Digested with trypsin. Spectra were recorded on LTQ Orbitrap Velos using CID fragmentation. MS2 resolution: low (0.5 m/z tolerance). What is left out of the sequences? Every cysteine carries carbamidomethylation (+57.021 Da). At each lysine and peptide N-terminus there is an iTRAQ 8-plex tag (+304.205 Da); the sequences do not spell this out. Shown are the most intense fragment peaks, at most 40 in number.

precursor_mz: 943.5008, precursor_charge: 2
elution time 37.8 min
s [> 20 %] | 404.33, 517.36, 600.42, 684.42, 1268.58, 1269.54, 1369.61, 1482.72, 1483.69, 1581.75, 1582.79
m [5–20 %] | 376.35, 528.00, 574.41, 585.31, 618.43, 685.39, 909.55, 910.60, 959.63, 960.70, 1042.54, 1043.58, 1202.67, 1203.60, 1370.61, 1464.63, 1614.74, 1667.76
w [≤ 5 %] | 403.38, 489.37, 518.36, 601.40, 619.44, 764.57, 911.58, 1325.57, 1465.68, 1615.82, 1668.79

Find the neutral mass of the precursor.
The value is 1884.987 Da, the product of (m/z − 1.00728) and 2.

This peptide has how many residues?
Its length is 14 residues.

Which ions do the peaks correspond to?
585.31 y5; 684.42 y6 +V; 1042.54 y9 +DQD; 1268.58 y11 +PE; 1369.61 y12 +T; 1482.72 y13 +L; 404.33 b1 +V; 517.36 b2 +L; 618.43 b3 +T; 959.63 b6 +PED; 1202.67 b8 +QD; 1614.74 b12; 909.55 y8-H2O; 910.60 y8-NH3; 1464.63 y13-H2O; 600.42 b3-H2O; 376.35 a1; 489.37 a2; 518.36 b2 iso1; 619.44 b3 iso1; 911.58 y8-NH3 iso1; 960.70 b6 iso1; 1043.58 y9 iso1; 1203.60 b8 iso1; 1269.54 y11 iso1; 1370.61 y12 iso1; 1483.69 y13 iso1; 1615.82 b12 iso1

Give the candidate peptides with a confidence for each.
1. VLTPEDQDVQANPR, secure, 99%

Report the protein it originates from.
12S rRNA N(4)-cytidine methyltransferase METTL15 (Mettl15, A6HNZ7, Rattus norvegicus), residues 381 to 394.